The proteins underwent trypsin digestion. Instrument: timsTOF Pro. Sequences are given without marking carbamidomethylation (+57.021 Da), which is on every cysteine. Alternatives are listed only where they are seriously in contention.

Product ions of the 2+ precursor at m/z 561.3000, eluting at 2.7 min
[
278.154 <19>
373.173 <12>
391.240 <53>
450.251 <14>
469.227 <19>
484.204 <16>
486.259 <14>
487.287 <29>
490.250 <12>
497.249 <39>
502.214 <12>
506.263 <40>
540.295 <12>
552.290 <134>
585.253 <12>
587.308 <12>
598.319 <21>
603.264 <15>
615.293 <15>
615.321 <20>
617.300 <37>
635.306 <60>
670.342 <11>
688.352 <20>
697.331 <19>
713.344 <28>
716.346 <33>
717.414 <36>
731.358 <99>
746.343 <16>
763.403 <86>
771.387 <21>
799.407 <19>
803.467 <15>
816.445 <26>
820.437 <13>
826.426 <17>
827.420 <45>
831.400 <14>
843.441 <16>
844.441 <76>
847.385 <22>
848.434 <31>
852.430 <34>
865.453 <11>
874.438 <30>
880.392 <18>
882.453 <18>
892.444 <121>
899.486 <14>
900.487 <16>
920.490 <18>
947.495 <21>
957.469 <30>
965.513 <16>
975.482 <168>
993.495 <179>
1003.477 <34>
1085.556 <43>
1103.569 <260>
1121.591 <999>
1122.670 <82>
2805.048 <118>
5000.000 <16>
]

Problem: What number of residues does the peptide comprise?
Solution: The peptide has 9 residues.

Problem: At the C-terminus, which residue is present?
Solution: K, lysine.

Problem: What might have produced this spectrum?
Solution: KTEKEDLMK, probability 99%

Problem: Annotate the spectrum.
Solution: 278.154 = y(2) | 373.173 = internal-KED | 391.240 = y(3) | 486.259 = internal-KEDL | 487.287 = b(4) | 497.249 = y(8)^2+ | 502.214 = internal-EKED | 506.263 = y(4) | 552.290 = prec-H2O^2+ | 598.319 = b(5)-H2O | 617.300 = y(5)-H2O | 635.306 = y(5) | 713.344 = b(6)-H2O | 731.358 = b(6) | 763.403 = y(6) | 816.445 = a(7) | 826.426 = b(7)-H2O | 827.420 = b(7)-NH3 | 844.441 = b(7) | 874.438 = y(7)-H2O | 892.444 = y(7) | 957.469 = b(8)-H2O | 975.482 = b(8) | 993.495 = y(8) | 1121.591 = prec